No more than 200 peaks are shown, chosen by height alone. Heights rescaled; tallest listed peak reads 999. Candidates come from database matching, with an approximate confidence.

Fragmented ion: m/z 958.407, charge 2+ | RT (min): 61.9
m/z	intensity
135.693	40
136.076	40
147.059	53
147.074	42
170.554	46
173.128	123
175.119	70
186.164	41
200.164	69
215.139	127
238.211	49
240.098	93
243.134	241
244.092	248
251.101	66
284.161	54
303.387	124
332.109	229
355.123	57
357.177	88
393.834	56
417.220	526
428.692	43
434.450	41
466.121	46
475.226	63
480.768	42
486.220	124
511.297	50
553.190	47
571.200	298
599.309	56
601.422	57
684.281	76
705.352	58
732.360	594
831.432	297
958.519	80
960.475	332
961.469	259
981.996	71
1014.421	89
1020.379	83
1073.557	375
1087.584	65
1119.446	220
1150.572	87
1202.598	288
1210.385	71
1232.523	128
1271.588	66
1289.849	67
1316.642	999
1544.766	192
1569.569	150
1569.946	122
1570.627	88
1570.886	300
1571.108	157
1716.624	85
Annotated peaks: 1020.379: y9 | 1119.446: y10 | 1232.523: y11 | 240.098: b2 | 571.200: b5 | 684.281: b6 | 553.190: b5-H2O
Peptide: [Gln->pyro-Glu]-QQTDDILVEETEDHSSS (probable, 90%)
Mods: cyclisation to pyroglutamate on the N-terminus; Matched intensity: 11%; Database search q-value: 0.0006; Protein: Hepatopoietin-A (A0A3Q0KP79); Protein positions: 2272-2288; Species: Schistosoma mansoni; Order not fixed by the main ion series: Q1-Q2, T3-D5, E9-S17
Probable co-eluting peptide: LEQDINELEVSLDGANR [z=2] - 175.119: y1 | 243.134: b2 | 417.220: y4 | 486.220: b4 | 732.360: y7 | 831.432: y8 | 960.475: y9 | 1073.557: y10 | 1202.598: y11 | 1316.642: y12

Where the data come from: Sample source (organism): Schistosoma mansoni. Sample details: material: esophageal fragment of adult worm; time: adult, 45 days after mouse infection. Enzyme: trypsin. Spectrometer: Q Exactive HF.